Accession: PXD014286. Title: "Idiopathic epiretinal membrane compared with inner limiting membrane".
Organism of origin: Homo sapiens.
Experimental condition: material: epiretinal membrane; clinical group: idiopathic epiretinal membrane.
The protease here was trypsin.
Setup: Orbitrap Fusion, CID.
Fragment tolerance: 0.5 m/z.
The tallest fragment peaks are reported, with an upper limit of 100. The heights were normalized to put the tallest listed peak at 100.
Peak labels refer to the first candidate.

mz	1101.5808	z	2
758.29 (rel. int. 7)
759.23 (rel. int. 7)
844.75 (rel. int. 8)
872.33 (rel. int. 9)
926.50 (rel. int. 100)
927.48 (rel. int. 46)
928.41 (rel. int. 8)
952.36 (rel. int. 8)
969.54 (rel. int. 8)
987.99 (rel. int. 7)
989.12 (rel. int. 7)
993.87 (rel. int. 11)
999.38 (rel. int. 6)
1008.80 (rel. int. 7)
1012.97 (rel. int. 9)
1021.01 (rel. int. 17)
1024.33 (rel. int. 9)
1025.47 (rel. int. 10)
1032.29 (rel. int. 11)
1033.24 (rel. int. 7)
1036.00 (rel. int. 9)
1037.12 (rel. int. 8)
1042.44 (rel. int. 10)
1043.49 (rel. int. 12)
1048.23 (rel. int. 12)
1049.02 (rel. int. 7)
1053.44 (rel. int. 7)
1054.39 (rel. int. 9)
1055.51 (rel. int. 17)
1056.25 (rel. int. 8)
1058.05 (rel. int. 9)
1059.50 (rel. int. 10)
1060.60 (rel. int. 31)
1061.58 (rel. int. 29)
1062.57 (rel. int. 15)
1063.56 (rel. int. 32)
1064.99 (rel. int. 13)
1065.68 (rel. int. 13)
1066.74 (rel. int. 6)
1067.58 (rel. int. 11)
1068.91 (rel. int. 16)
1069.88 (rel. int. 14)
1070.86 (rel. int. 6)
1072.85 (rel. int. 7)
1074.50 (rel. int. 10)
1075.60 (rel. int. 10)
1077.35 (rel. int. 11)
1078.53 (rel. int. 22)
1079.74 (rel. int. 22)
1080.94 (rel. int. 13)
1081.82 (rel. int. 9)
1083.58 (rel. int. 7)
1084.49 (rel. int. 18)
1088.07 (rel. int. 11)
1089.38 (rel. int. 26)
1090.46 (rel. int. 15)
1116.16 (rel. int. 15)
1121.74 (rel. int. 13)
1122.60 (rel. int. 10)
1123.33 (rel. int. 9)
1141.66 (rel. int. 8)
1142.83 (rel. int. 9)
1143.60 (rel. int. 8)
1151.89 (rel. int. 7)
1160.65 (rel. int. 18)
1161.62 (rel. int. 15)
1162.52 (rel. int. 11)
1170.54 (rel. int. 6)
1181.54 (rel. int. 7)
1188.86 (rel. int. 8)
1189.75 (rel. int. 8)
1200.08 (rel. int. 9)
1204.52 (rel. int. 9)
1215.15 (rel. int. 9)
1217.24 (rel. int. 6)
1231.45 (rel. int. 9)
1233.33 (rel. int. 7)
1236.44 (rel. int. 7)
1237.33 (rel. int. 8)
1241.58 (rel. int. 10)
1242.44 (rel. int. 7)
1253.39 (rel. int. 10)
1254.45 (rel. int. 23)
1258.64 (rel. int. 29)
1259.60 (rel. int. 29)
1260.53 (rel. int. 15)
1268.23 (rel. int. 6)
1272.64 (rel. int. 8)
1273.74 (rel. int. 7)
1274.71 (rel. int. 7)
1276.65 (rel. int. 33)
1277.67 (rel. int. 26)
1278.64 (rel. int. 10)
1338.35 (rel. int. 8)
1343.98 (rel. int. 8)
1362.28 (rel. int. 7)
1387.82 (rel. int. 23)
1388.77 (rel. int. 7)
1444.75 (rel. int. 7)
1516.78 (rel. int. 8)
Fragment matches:
926.50 → y9
927.48 → y9 13C
1276.65 → b13
1258.64 → b13-H2O
1277.67 → b13 13C
1387.82 → y13
1160.65 → y11
1161.62 → y11 13C
1444.75 → b15
1388.77 → y13 13C
Peptide candidates:
1. VTVTGTQGANLAYPAGSTQPIR (probable)
Molecular formula: C95H156N28O32
Error: +1.4 ppm
Explained intensity: 23%
Backbone bonds with an ion: 4 of 21
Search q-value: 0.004
From protein: Basement membrane-specific heparan sulfate proteoglycan core protein (HSPG2, P98160)
Neutral mass: 2201.147 Da
Cleavage: one end was not made by the enzyme